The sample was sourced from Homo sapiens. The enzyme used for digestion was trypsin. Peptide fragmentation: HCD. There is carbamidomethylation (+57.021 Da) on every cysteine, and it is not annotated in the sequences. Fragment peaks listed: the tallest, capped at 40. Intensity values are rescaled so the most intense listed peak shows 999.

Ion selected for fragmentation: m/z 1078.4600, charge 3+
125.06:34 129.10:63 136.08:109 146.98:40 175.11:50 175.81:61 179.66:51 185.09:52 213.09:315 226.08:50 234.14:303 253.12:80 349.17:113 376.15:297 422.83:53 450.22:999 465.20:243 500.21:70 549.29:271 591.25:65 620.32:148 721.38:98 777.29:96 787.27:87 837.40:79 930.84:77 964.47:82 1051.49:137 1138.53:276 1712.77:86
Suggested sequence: TTSEDNEVFGEADANQNNGTSSQDTAVTDSK picked at isotope +1 [toss-up, 40%]; TTSEDNEVFGEADANQNN[Deamidated]GTSSQDTAVTDSK [long shot, 35%]; TTSEDNEVFGEADANQN[Deamidated]NGTSSQDTAVTDSK [long shot, 5%]; TTSEDNEVFGEADAN[Deamidated]QNNGTSSQDTAVTDSK [long shot, 5%]
Protein's organism: Homo sapiens | Measured neutral mass: 3232.358 Da (M+1 peak)
Fragment ions, taking the likeliest candidate: 234.14 = y2+ +SK, 349.17 = y3+ +D, 450.22 = y4+ +T, 549.29 = y5+ +V, 620.32 = y6+ +A, 721.38 = y7+ +T, 964.47 = y9+ +QD, 1051.49 = y10+ +S, 1138.53 = y11+ +S, 777.29 = b7+, 129.10 = y1-H2O+, 185.09 = b2-H2O+, 175.11 = a2+